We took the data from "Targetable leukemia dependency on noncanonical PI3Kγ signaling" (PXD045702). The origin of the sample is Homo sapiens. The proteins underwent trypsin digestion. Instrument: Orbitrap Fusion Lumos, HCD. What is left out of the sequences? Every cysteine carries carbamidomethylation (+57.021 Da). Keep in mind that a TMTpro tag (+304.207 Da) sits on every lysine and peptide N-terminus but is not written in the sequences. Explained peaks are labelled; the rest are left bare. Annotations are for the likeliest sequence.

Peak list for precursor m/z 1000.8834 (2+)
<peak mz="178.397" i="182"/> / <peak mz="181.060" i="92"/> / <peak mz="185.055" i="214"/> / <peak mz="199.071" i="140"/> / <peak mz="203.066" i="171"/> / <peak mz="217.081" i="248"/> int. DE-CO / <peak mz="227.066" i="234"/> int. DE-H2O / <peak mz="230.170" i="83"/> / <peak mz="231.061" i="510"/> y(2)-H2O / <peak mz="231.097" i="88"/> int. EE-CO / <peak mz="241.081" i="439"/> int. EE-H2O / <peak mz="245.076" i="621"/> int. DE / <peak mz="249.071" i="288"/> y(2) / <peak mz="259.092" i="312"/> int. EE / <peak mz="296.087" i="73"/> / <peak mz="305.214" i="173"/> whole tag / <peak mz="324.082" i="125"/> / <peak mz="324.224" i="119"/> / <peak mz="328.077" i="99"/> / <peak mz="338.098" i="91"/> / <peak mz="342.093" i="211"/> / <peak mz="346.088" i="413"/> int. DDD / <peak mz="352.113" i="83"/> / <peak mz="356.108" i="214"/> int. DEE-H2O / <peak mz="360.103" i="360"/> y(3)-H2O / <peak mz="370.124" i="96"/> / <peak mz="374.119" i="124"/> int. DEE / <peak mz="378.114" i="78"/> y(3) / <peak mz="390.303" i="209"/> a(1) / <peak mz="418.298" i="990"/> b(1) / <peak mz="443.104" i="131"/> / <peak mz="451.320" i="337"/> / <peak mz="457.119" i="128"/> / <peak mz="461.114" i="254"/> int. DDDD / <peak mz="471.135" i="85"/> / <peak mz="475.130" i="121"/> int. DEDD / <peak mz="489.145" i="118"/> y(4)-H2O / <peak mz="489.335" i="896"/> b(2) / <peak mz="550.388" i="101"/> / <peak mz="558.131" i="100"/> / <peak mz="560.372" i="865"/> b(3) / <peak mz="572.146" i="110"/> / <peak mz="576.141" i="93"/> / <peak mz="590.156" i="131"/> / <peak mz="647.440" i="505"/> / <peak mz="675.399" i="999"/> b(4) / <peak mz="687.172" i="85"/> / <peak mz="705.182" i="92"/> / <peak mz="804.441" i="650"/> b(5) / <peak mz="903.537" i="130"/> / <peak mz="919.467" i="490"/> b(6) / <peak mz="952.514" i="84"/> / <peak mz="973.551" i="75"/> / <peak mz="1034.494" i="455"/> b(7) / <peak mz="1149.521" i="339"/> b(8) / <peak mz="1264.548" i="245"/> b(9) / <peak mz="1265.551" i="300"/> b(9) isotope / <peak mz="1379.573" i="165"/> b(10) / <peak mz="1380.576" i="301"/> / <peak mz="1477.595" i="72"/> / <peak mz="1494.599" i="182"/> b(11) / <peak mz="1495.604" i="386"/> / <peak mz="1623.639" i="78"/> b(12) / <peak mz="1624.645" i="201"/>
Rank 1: LAADEDDDDDDEEDD
Confidence in the match: 0.99
Elemental formula: C71[13C]7H114N16[15N]2O43
Calculated mass: 1999.7463 Da
Bonds covered: 13 of 14
Protein match: Nucleophosmin (NPM1, P06748)
Position in protein: 158-172
Peptide ends: one end was not made by the enzyme
Order not fixed by the main ion series: none